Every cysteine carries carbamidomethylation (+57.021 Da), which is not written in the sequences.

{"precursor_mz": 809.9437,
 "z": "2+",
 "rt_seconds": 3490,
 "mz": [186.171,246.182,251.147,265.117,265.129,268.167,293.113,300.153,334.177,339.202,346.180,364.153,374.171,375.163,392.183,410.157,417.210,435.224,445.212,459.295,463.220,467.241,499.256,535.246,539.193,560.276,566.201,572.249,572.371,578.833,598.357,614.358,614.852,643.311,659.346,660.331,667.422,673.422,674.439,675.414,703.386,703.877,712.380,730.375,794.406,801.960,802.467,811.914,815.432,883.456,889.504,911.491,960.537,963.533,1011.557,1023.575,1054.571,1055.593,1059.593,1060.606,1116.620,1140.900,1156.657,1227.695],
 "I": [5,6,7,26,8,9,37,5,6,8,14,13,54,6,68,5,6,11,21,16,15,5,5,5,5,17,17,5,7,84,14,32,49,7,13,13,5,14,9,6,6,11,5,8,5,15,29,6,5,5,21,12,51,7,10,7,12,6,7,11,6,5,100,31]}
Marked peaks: y2 +VK (246.18) | y4 +NV (459.30) | y5 +L (572.37) | y6 +T (673.42) | y7 +E (802.47) | y8 +S (889.50) | y9 +A (960.54) | y10 +V (1059.59) | y11 +P (1156.66) | y11²⁺ (578.83) | y12 +A (1227.70) | y12²⁺ (614.36) | b2 +EY (293.11) | b3 +V (392.18) | b4 +A (463.22) | b5 +P (560.28) | b6 +V (659.35) | b7 +A (730.38) | b3-H2O (374.17) | b4-H2O (445.21) | b7-H2O (712.38) | a2 (265.12) | a4 (435.22) | internal VAP (268.17) | internal YVA (334.18) | internal APVA (339.20)
Likeliest peptide: EYVAPVASETLNVVK
How sure: 99%
PTMs: none
Precursor mass error: +7.1 ppm
Explained intensity: 67%
Bonds covered: 11 of 14
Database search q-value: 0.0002
Precursor neutral mass: 1617.873 Da
Order not fixed by the main ion series: E1-Y2, N12-V13, V14-K15

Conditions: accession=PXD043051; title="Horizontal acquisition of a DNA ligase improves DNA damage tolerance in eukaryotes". Taxonomy: Adineta vaga. Experimental condition: material: whole animal soluble protein extract. Peptides were produced with trypsin as the protease. Instrument for these spectra: timsTOF Pro.